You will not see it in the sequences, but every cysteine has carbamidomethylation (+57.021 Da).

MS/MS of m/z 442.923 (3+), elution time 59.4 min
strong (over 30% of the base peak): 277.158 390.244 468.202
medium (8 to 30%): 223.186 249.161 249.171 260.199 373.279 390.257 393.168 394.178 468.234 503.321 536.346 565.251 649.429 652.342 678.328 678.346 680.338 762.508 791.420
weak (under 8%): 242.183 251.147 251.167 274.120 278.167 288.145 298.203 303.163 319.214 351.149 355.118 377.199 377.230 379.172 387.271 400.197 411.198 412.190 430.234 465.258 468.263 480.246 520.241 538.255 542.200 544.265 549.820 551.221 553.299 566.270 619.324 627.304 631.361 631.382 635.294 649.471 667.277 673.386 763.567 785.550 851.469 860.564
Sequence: HLCGPLLYLLK
Confidence in the match: very strong
Mods: only the fixed ones; Monoisotopic mass: 1325.7530 Da; Backbone bonds with an ion: 7 of 10; Order not fixed by the main ion series: H1-L2, C3-G4, L10-K11
Assignments: [(251.147, "b2"), (260.199, "y2"), (274.120, "int(LC)"), (373.279, "y3"), (393.168, "b3-H2O"), (468.202, "b4"), (503.321, "int(LLYL)"), (536.346, "y4"), (565.251, "b5"), (649.429, "y5"), (678.346, "b6"), (762.508, "y6"), (791.420, "b7")]

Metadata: Recorded for this sample: extract: PBS wash with protease inhibitors. Digestion was done with trypsin. MS used: timsTOF Pro.